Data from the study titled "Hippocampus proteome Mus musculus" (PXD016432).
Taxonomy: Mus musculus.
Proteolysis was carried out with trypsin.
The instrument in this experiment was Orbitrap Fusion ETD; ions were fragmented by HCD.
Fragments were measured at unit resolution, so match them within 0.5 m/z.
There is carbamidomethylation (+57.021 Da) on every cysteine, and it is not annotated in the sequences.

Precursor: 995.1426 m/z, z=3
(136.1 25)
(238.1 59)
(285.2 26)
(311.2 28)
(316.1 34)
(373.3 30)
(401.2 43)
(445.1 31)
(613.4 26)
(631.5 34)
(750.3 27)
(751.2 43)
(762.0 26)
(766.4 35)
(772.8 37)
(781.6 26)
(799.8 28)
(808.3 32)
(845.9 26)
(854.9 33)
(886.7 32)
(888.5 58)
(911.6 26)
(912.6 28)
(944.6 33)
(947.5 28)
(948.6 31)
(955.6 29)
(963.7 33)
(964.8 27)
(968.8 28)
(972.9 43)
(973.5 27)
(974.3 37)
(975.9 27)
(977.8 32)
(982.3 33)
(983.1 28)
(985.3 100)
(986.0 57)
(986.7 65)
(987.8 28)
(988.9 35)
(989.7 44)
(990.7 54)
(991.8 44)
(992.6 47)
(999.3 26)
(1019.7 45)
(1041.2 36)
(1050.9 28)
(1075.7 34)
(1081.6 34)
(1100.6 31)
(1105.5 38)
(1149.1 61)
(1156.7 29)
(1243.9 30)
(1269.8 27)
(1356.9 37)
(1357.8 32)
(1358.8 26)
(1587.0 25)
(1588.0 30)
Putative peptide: [Acetyl]-SAEDLEAQEDELLALASIYDADEFRK
Estimated probability: 0.80
Alternatives: TGTQNEAALLALM[Oxidation]EKTGYNMVQENGQR (0.10)
Neutral mass: 2982.406 Da
Peak identities, taking the likeliest candidate: immonium Y 136.1, y_2-H2O 285.2, b_4 445.1, y_13(2+) 750.3, y_20(3+) 766.4, y_17-H2O(2+) 975.9, y_17(2+) 985.3, y_20(2+) 1149.1, y_9 1156.7, y_10 1243.9